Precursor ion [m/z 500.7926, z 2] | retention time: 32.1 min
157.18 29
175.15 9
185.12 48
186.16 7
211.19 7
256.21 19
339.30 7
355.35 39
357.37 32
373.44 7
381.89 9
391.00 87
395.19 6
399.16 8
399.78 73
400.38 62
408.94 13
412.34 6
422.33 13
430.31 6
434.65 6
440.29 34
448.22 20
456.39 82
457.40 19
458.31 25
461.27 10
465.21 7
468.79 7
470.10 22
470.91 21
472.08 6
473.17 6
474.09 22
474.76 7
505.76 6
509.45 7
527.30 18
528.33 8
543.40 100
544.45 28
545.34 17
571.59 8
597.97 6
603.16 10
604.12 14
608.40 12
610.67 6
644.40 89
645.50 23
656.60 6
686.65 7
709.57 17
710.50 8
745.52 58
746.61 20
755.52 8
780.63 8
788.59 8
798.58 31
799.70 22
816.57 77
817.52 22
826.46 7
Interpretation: ALATTSPLAR (almost certain, 99%)
Modified residues: none
Formula: C43H77N13O14
Intensity explained: 55%
Bonds covered: 7 of 9
Residues whose order the peaks leave open: A1-L2, P7-L8
Fragment ions: 175.15 y1 | 456.39 y4 | 543.40 y5 | 644.40 y6 | 745.52 y7 | 373.44 y7 2+ | 816.57 y8 | 408.94 y8 2+ | 185.12 b2 | 256.21 b3 | 357.37 b4 | 458.31 b5 | 755.52 b8 | 826.46 b9 | 339.30 b4-H2O | 440.29 b5-H2O | 527.30 b6-H2O | 430.31 a5 | 157.18 a2 or y1-H2O | 457.40 y4 iso1 | 528.33 b6-H2O iso1 | 544.45 y5 iso1 | 645.50 y6 iso1 | 746.61 y7 iso1 | 817.52 y8 iso1

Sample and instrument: This one is from Sus scrofa domesticus. The study characterises the proteomes of boar epididymal spermatozoa, ejaculated spermatozoa and seminal plasma to identify seminal plasma proteins bound to ejaculated sperm. Pooled samples from several boars were separated by SDS-PAGE into 20 gel bands each, and each band was analysed by nanoLC-MS/MS, in technical triplicate for the sperm samples. The sample: strain: Pietrain; material: ejaculated spermatozoa; health: mature fertile; fraction: gel band 3; extract: SDS extraction, SDS-PAGE in-gel tryptic digest. Proteolytic enzyme: trypsin. Spectra were recorded on LTQ Orbitrap Velos using CID fragmentation. Low-resolution MS/MS; allow 0.5 m/z on fragment masses.